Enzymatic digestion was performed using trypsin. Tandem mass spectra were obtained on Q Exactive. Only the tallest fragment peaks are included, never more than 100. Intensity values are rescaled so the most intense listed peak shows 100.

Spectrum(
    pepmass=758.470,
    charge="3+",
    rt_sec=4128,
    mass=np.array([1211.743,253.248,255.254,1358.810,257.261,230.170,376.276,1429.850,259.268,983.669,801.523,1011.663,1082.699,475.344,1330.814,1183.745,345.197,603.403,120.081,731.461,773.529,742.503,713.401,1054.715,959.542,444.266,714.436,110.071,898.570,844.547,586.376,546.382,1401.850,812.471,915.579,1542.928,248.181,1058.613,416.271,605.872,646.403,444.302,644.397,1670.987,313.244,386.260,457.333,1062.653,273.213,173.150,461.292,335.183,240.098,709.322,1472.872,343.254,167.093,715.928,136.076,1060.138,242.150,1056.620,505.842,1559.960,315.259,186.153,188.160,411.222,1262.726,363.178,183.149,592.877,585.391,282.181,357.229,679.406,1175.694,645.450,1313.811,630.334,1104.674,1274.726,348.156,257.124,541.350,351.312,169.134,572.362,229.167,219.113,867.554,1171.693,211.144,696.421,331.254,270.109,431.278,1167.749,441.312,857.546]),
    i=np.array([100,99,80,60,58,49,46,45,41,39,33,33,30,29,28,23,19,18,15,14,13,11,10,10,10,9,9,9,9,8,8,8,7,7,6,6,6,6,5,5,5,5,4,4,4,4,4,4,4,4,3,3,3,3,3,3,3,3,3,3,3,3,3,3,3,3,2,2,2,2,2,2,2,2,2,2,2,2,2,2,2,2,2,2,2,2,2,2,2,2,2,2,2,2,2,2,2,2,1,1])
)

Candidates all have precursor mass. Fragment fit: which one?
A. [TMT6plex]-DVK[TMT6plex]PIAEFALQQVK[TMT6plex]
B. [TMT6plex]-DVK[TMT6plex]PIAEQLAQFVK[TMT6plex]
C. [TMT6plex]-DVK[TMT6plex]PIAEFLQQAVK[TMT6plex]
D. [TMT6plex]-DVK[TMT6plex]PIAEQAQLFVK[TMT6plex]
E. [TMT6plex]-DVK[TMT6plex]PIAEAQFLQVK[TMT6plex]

Option A: [TMT6plex]-DVK[TMT6plex]PIAEFALQQVK[TMT6plex]. Compare the matched b and y ions: 20 for A, 13 for B, 15 for C, 13 for D and 15 for E.

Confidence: 99%
Explained peaks: 120.08 -> imm. F, 183.15 -> int PI-CO, 211.14 -> int PI, 219.11 -> int FA, 230.17 -> cleaved tag, 242.15 -> int LQ, 257.12 -> int QQ, 282.18 -> int PIA, 345.20 -> b1, 348.16 -> int AEF, 376.28 -> y1, 411.22 -> int PIAE, 416.27 -> a2, 444.27 -> b2, 457.33 -> y2-H2O, 475.34 -> y2, 585.39 -> y3-H2O, 586.38 -> y3-NH3, 603.40 -> y3, 679.41 -> y10-H2O^2, 714.44 -> y4-NH3, 731.46 -> y4, 773.53 -> a3, 801.52 -> b3, 844.55 -> y5, 898.57 -> b4, 915.58 -> y6, 983.67 -> a5, 1011.66 -> b5, 1062.65 -> y7, 1082.70 -> b6, 1183.75 -> a7, 1211.74 -> b7, 1262.73 -> y9, 1330.81 -> a8, 1358.81 -> b8, 1401.85 -> a9, 1429.85 -> b9, 1472.87 -> y11, 1542.93 -> b10, 1670.99 -> b11